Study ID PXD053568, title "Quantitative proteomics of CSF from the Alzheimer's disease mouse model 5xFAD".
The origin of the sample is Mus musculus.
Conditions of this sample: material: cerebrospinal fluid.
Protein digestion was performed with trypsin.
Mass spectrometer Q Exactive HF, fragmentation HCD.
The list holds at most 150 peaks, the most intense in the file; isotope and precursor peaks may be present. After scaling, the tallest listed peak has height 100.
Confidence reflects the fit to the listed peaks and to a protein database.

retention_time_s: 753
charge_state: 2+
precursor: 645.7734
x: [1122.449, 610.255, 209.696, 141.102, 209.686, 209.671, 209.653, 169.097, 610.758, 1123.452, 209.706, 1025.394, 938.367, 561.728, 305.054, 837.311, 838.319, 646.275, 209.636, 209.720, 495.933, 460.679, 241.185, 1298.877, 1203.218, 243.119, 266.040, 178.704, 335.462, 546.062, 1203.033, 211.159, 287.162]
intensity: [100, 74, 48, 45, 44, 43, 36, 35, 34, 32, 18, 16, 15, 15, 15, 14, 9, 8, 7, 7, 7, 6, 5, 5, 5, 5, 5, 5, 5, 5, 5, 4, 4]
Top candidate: APPSTGGC[Carbamidomethyl]DESGR
Reliability: fairly confident, 90%
Lower-ranked matches: none found
PTMs: carbamidomethylation on C8; Calculated monoisotopic mass: 1289.5306 Da; Error: +1.3 ppm; Share of listed intensity explained: 58%; Cleavages seen: 5 of 12; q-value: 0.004
What each peak is: 837.311 [y8]; 938.367 [y9]; 1025.394 [y10]; 1122.449 [y11]; 561.728 [y11^2]; 610.255 [y12^2]; 169.097 [b2]; 460.679 [y9-H2O^2]; 141.102 [a2]; 610.758 [y12^2+i]; 838.319 [y8+i]; 1123.452 [y11+i]